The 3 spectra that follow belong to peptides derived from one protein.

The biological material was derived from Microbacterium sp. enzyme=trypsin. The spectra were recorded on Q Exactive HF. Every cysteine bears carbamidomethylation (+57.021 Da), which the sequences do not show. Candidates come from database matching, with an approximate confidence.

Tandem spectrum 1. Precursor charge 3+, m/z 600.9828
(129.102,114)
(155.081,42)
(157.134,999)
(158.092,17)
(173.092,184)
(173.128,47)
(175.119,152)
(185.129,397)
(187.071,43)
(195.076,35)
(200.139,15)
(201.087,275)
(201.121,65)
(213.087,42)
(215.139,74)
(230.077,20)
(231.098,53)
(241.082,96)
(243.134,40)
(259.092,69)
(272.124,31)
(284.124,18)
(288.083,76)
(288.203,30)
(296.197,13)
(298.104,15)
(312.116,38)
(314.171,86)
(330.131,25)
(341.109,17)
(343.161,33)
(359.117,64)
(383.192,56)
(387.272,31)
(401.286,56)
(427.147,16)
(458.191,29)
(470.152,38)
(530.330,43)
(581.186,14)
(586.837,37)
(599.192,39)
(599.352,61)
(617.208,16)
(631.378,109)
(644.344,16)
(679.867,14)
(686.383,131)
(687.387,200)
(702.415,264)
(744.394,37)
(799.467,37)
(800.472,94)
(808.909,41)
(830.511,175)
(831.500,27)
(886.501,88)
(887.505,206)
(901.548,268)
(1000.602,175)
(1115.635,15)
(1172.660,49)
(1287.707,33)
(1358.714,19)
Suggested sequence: ALEEADGDVAKATEILR [99%]
Explained peaks: 175.119 [y1 +R]; 288.203 [y2 +L]; 401.286 [y3 +I]; 530.330 [y4 +E]; 631.378 [y5 +T]; 702.415 [y6 +A]; 830.511 [y7 +K]; 901.548 [y8 +A]; 1115.635 [y10 +DV]; 1172.660 [y11 +G]; 586.837 [y11++]; 644.344 [y12++ +D]; 1358.714 [y13 +A]; 679.867 [y13++]; 744.394 [y14++ +E]; 808.909 [y15++ +E]; 185.129 [b2 +AL]; 314.171 [b3 +E]; 158.092 [y1-NH3]; 157.134 [a2]; 155.081 [int(AT-H2O)]; 173.092 [int(AT)]; 187.071 [int(AD)]; 200.139 [int(AK)]; 213.087 [int(TE-H2O)]; 215.139 [int(LE-CO)]; 231.098 [int(TE)]; 241.082 [int(EE-H2O)]; 243.134 [int(LE)]; 259.092 [int(EE)]; 272.124 [int(GDV)]; 288.083 [int(DGD)]; 312.116 [int(EEA-H2O)]; 330.131 [int(EEA)]; 343.161 [int(GDVA)]; 359.117 [int(ADGD)]
Likely interfering peptide: AELSISPDVIR [z=2] - 201.087 [b2]; 387.272 [y3]; 599.352 [y5]; 686.383 [y6]; 799.467 [y7]; 886.501 [y8]

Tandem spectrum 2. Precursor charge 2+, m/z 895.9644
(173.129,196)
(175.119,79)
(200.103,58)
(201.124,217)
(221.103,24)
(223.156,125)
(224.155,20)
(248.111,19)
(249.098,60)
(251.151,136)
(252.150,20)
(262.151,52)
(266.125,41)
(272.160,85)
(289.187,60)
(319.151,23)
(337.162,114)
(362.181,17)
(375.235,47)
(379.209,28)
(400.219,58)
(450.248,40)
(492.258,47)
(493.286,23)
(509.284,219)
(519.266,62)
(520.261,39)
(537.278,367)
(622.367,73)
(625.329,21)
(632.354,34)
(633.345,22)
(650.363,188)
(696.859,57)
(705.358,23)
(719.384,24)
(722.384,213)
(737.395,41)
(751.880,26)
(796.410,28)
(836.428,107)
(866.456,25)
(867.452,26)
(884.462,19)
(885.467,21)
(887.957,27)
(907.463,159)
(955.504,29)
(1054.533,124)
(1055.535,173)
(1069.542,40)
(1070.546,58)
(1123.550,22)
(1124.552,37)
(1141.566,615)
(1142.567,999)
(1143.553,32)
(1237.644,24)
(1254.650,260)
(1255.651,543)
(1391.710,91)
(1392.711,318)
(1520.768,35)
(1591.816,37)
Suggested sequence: SIAQHISFANPSYLSR [99%]
Explained peaks: 175.119 [y1 +R]; 262.151 [y2 +S]; 375.235 [y3 +L]; 625.329 [y5 +SY]; 722.384 [y6 +P]; 836.428 [y7 +N]; 907.463 [y8 +A]; 1054.533 [y9 +F]; 1141.566 [y10 +S]; 1254.650 [y11 +I]; 1391.710 [y12 +H]; 201.124 [b2 +SI]; 272.160 [b3 +A]; 400.219 [b4 +Q]; 537.278 [b5 +H]; 650.363 [b6 +I]; 737.395 [b7 +S]; 884.462 [b8 +F]; 955.504 [b9 +A]; 1069.542 [b10 +N]; 705.358 [y6-NH3]; 1123.550 [y10-H2O]; 751.880 [y13-NH3++]; 519.266 [b5-H2O]; 632.354 [b6-H2O]; 719.384 [b7-H2O]; 866.456 [b8-H2O]; 173.129 [a2]; 509.284 [a5]; 622.367 [a6]; 200.103 [int(AQ)]; 223.156 [int(HI-CO)]; 251.151 [int(HI)]; 266.125 [int(QH)]; 337.162 [int(AQH)]; 379.209 [int(QHI)]; 450.248 [int(IAQH)]; 867.452 [b8-H2O isotope]; 885.467 [b8 isotope]

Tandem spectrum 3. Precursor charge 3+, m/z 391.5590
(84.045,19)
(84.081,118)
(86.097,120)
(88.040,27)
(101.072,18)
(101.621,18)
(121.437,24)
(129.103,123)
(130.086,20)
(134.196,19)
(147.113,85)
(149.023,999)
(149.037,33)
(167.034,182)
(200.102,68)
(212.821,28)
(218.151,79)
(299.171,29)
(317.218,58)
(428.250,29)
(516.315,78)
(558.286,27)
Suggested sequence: DNKLSVAQVAK [99%]
Explained peaks: 147.113 [y1 +K]; 218.151 [y2 +A]; 317.218 [y3 +V]; 516.315 [y5 +AQ]; 558.286 [b5]; 129.103 [y1-H2O]; 130.086 [y1-NH3]; 428.250 [y4-NH3]; 88.040 [a1]; 299.171 [int(VAQ)]; 84.045 [imm. Q-NH3]; 84.081 [imm. K-NH3]; 86.097 [imm. L/I]; 101.072 [imm. Q]

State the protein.
Translation elongation factor Ts (tsf, A0ACD4B1G6, Microbacterium maritypicum).

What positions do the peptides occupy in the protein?
ALEEADGDVAKATEILR (26-42), SIAQHISFANPSYLSR (180-195), DNKLSVAQVAK (249-259).

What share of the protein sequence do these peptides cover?
44 of 275 residues; coverage 16%.